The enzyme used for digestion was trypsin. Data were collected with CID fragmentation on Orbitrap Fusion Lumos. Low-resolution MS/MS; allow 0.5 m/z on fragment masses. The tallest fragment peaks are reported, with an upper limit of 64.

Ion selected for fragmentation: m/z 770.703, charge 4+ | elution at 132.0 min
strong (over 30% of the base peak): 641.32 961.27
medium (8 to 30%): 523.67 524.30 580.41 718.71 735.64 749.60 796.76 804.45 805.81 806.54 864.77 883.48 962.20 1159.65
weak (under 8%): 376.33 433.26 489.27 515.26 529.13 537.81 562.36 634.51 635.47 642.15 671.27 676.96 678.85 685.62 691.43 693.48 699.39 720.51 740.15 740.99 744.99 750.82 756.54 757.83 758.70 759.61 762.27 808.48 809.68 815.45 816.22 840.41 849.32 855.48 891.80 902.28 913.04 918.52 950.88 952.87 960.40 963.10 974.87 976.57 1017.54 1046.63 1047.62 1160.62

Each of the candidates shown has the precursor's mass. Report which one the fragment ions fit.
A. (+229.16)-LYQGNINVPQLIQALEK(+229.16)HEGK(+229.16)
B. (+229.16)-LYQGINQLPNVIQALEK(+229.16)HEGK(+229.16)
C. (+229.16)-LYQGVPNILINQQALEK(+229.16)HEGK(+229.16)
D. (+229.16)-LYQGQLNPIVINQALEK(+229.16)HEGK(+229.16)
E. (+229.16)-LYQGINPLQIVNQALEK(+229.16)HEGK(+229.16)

B ((+229.16)-LYQGINQLPNVIQALEK(+229.16)HEGK(+229.16)). b and y ions matched: 20 for A, 27 for B, 17 for C, 20 for D and 21 for E.

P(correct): 0.99
Marked peaks: 376.33 y1; 433.26 y2; 562.36 y3; 580.41 b8^2+; 634.51 b3; 641.32 y13^3+; 691.43 b4; 699.39 y4; 735.64 b11^2+; 749.60 y9^2+; 804.45 b5; 805.81 y10^2+; 855.48 y11^2+; 883.48 b19^3+; 918.52 b6; 961.27 y13^2+; 1046.63 b7; 1047.62 b7 isotope; 1159.65 b8; 1160.62 b8 isotope